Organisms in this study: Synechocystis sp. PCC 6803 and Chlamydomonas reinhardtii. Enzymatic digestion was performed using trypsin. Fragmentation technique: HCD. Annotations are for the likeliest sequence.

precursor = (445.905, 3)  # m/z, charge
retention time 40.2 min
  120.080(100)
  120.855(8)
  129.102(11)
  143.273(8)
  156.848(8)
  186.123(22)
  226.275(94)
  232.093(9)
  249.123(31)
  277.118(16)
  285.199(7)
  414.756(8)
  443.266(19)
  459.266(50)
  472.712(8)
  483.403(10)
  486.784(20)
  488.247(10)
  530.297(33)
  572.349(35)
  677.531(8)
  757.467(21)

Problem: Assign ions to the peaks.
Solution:
120.080 → Imm-F
186.123 → internal GK
232.093 → internal SSG
249.123 → a2+
277.118 → b2+
414.756 → y9++
443.266 → y10++
459.266 → y5+
486.784 → y11++
530.297 → y12++
572.349 → y6+
757.467 → y8+

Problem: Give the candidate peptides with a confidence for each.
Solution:
- FESSGAGKIGLGGR (99%)